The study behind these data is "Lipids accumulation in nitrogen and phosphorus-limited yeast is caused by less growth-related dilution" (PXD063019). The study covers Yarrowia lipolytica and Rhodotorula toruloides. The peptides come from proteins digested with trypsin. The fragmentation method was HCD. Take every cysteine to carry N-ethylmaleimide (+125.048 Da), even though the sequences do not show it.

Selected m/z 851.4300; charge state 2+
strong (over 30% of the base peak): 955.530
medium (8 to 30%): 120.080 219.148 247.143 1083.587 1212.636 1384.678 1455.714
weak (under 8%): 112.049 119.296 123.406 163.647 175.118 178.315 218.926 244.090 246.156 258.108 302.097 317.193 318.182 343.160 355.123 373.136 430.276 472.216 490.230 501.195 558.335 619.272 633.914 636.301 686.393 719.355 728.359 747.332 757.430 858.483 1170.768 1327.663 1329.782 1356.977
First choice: FVAGDEQPTAQQLAAR
Confidence: confident, 99%
Other contenders: none
PTMs: none | Monoisotopic mass: 1700.8482 Da | Precursor error: -1.6 ppm | Matched intensity: 89% | Measured neutral mass: 1700.845 Da | Order not shown by the fragments: F1-V2
Ions assigned: 120.080 (imm F); 175.118 (y1); 219.148 (a2); 246.156 (y2); 247.143 (b2); 258.108 (int(EQ)); 302.097 (int(GDE)); 317.193 (y3); 318.182 (b3); 343.160 (int(VAGD)); 355.123 (int(DEQ-H2O)); 373.136 (int(DEQ)); 430.276 (y4); 472.216 (b5-H2O); 490.230 (b5); 558.335 (y5); 619.272 (b6); 686.393 (y6); 719.355 (y14-H2O 2+); 728.359 (y14 2+); 747.332 (b7); 757.430 (y7); 858.483 (y8); 955.530 (y9); 1083.587 (y10); 1212.636 (y11); 1327.663 (y12); 1384.678 (y13); 1455.714 (y14)